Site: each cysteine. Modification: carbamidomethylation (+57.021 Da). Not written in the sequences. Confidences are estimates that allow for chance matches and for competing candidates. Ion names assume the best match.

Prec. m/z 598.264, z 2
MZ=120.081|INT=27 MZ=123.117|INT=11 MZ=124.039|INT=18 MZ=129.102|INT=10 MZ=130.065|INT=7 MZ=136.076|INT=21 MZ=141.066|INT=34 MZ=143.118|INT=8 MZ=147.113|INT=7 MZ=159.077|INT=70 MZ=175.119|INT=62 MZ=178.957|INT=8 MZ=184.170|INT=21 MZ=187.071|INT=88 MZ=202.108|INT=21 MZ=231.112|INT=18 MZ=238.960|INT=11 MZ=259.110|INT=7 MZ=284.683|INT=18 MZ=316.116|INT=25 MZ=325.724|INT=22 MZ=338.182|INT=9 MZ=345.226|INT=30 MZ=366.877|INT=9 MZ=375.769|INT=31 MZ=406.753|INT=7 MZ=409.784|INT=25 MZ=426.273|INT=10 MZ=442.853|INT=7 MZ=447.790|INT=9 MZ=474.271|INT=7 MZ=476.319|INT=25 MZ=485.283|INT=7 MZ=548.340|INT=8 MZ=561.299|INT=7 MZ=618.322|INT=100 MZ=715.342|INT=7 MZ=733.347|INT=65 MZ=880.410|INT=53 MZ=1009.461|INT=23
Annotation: 175.119 [y1 +R] | 345.226 [y3 +AV] | 474.271 [y4 +E] | 561.299 [y5 +S] | 618.322 [y6 +G] | 733.347 [y7 +D] | 880.410 [y8 +F] | 1009.461 [y9 +E] | 187.071 [b2 +GE] | 316.116 [b3 +E] | 715.342 [y7-H2O] | 159.077 [a2] | 120.081 [imm. F]
Matches:
* GEEFDGSEAVR [firm, 99%]
Modifications: none | Formula: C49H74N14O21 | Intensity explained: 59% | Bond coverage: 8 of 10 | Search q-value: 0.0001 | Source protein: Delta(24)-sterol reductase (DIM, Q39085) | Order not shown by the fragments: G1-E2, A9-V10

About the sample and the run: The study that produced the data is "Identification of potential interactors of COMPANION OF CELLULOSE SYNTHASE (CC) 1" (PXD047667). Sample organism: Arabidopsis thaliana. 10-day liquid-grown seedlings; microsomal fraction, GFP-Trap agarose immunoprecipitation, on-bead trypsin digestion, C18 desalting; LC-MS/MS on Q Exactive HF. Sample conditions: material: seedlings; time: 10 days growth; medium: liquid half-strength Murashige and Skoog with 1% sucrose; extract: microsomal fraction, anti-GFP immunoprecipitation. The digest was prepared with trypsin. Fragmentation: HCD; instrument: Q Exactive HF.